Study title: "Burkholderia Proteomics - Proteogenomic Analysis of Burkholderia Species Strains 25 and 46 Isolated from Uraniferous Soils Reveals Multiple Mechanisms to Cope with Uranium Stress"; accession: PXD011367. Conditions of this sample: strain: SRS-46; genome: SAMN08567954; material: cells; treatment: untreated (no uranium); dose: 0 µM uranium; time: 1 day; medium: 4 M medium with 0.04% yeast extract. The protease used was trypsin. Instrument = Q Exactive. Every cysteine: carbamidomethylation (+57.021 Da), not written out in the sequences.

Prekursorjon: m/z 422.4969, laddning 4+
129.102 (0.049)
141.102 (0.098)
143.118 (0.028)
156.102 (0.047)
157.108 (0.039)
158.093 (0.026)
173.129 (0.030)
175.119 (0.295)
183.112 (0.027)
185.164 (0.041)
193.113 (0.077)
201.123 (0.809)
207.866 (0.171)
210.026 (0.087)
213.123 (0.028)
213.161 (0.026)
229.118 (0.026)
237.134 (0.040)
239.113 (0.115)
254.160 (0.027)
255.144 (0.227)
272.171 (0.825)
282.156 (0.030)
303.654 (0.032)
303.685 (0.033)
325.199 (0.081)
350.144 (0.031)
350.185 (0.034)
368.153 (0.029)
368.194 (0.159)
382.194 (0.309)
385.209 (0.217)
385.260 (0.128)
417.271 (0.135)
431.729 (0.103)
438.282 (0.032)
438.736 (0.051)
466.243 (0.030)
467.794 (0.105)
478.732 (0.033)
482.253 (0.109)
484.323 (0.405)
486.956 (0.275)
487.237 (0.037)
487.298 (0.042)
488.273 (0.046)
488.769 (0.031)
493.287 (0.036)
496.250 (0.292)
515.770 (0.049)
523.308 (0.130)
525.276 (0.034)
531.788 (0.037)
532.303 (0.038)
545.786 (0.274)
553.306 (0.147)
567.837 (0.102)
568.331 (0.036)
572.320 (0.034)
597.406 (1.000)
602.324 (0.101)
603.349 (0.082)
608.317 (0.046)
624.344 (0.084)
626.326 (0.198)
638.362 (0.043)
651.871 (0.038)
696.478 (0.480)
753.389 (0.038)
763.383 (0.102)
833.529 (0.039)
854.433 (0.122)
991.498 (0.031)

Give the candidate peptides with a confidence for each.
DIRPAAETHVLVIPR
Confidence in the match: secure

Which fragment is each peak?
157.108 (y1-H2O) | 158.093 (y1-NH3) | 175.119 (y1) | 185.164 (int VL-CO) | 193.113 (b3++) | 201.123 (a2) | 213.161 (int VL) | 229.118 (b2) | 237.134 (int HV) | 239.113 (int TH) | 254.160 (y2-H2O) | 255.144 (y2-NH3) | 272.171 (y2) | 325.199 (int RPA) | 350.144 (int ETH-H2O) | 368.153 (int ETH) | 368.194 (b3-NH3) | 385.260 (y3) | 417.271 (y7++) | 438.282 (int IRPA) | 467.794 (y8++) | 484.323 (y4) | 486.956 (y13+++) | 487.237 (b9-H2O++) | 496.250 (b9++) | 523.308 (y9-H2O++) | 545.786 (b10++) | 553.306 (b5) | 567.837 (y10++) | 597.406 (y5) | 602.324 (b11++) | 603.349 (y11++) | 624.344 (b6) | 651.871 (b12++) | 696.478 (y6) | 753.389 (b7) | 833.529 (y7) | 854.433 (b8) | 991.498 (b9)